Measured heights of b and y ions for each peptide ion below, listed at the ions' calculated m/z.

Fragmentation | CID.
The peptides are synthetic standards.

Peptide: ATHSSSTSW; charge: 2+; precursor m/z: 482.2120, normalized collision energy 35
205.097; 70 y1 | 292.129; 41 y2 | 310.151; 2 b3 | 380.167; 2 b8^2
393.177; 4 y3 | 397.183; 3 b4 | 446.693; 6 y8^2 | 567.241; 1 y5
571.247; 6 b6 | 654.273; 21 y6 | 672.295; 27 b7 | 759.327; 100 b8

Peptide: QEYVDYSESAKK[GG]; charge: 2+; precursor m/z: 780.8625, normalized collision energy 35
258.108; 3 b2 | 261.156; 2 y1 | 389.251; 8 y2 | 421.172; 7 b3
460.288; 3 y3 | 520.240; 5 b4 | 521.246; 2 y8^2 | 547.320; 14 y4
570.780; 5 y9^2 | 635.267; 6 b5 | 650.788; 3 b11^2 | 652.312; 9 y10^2
676.362; 16 y5 | 716.833; 25 y11^2 | 763.394; 100 y6 | 798.330; 2 b6
926.458; 21 y7 | 1014.405; 2 b8 | 1041.485; 34 y8 | 1140.553; 8 y9
1172.474; 1 b10 | 1303.616; 7 y10 | 1432.659; 1 y11

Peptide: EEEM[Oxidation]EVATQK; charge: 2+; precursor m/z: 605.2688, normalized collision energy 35
259.092; 4 b2 | 275.171; 9 y2 | 376.219; 59 y3 | 388.135; 4 b3
411.705; 5 y7^2 | 447.256; 100 y4 | 476.226; 15 y8^2 | 535.170; 2 b4
540.747; 5 y9^2 | 546.325; 25 y5 | 675.367; 19 y6 | 763.281; 7 b6
822.403; 10 y7 | 834.319; 7 b7 | 935.366; 2 b8 | 951.445; 8 y8
1063.425; 3 b9 | 1080.488; 4 y9